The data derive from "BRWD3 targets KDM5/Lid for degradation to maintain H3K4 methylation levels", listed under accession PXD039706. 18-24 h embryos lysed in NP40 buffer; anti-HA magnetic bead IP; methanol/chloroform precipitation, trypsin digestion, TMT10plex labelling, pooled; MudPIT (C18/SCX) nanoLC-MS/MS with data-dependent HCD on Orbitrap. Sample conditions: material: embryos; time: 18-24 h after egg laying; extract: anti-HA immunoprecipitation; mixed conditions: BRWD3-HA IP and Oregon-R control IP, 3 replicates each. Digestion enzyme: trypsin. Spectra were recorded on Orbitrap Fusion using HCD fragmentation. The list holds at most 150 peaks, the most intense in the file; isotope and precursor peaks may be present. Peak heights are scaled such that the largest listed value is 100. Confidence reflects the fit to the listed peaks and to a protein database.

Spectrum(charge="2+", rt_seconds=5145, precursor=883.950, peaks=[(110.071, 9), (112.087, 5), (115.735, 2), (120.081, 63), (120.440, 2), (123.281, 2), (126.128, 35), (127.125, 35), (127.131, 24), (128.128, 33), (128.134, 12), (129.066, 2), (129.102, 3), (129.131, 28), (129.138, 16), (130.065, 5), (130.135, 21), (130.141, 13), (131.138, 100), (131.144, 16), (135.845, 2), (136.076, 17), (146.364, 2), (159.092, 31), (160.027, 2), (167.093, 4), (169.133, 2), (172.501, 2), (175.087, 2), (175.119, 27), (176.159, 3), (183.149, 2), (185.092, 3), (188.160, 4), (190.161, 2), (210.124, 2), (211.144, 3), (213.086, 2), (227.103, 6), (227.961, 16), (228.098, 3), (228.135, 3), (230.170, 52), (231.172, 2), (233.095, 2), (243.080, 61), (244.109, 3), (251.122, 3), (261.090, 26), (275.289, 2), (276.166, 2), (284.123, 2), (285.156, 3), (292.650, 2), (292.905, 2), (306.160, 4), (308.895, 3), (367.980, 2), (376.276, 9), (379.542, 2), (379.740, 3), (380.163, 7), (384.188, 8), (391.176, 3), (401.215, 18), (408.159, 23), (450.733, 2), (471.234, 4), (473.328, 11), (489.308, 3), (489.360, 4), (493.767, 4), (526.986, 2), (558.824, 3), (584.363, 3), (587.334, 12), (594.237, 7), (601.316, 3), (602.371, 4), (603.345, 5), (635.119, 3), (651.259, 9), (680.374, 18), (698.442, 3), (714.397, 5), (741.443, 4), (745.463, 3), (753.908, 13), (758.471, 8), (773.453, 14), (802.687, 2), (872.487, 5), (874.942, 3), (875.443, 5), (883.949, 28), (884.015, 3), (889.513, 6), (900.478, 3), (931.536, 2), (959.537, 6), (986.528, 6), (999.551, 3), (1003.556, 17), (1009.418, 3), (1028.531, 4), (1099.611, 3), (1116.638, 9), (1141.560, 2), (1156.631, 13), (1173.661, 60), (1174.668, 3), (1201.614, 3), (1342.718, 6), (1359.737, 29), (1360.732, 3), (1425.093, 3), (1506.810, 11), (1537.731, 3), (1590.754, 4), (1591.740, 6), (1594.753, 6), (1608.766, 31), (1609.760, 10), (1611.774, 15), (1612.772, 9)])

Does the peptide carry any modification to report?
Yes. Modification entry: acetylation on the N-terminus and a TMT 6/10/11-plex tag on K9.

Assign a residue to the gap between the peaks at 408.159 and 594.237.
A residue mass of 186.079, that of tryptophan (W), matches the observed gap of 186.078.

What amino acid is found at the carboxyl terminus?
R, arginine.

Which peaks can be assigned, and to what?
[(175.119, "y1 +R"), (401.215, "y3 +PE"), (758.471, "y4 +K(tmt)"), (889.513, "y5 +M"), (1003.556, "y6 +N"), (1116.638, "y7 +L"), (558.824, "y7 2+"), (1173.661, "y8 +G"), (587.334, "y8 2+"), (1359.737, "y9 +W"), (680.374, "y9 2+"), (1506.810, "y10 +F"), (753.908, "y10 2+"), (261.090, "b2 +(ac)-SM"), (408.159, "b3 +F"), (594.237, "b4 +W"), (651.259, "b5 +G"), (1009.418, "b8 +LNM"), (384.188, "y3-NH3"), (741.443, "y4-NH3"), (872.487, "y5-NH3"), (986.528, "y6-NH3"), (493.767, "y6-NH3 2+"), (1099.611, "y7-NH3"), (1156.631, "y8-NH3"), (1342.718, "y9-NH3"), (243.080, "b2-H2O"), (233.095, "a2"), (380.163, "a3"), (874.942, "precursor-H2O 2+"), (875.443, "precursor-NH3 2+"), (883.949, "precursor 2+"), (227.103, "internal PE"), (228.135, "internal LN"), (244.109, "internal WG"), (285.156, "internal GLN"), (391.176, "internal FWG"), (471.234, "internal WGLN"), (489.308, "internal MK(tmt)"), (584.363, "internal K(tmt)PE"), (603.345, "internal NMK(tmt)"), (112.087, "immonium R-NH3"), (120.081, "immonium F"), (159.092, "immonium W"), (230.170, "intact tag"), (126.128, "tag reporter"), (127.125, "tag reporter"), (127.131, "tag reporter"), (128.128, "tag reporter"), (128.134, "tag reporter"), (129.131, "tag reporter"), (129.138, "tag reporter"), (130.135, "tag reporter"), (130.141, "tag reporter"), (131.138, "tag reporter"), (131.144, "tag reporter"), (231.172, "intact tag iso1"), (1174.668, "y8 iso1"), (1360.732, "y9 iso1")]

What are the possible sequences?
(ac)-SMFWGLNMK(tmt)PER
Estimated confidence: almost certain, 99%

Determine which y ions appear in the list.
y1, y3, y4, y5, y6, y7, y8, y9 and y10.

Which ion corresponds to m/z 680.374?
At m/z 680.374: y9 2+, corresponding to the last 9 residues (WGLNMKPER), charge 2+.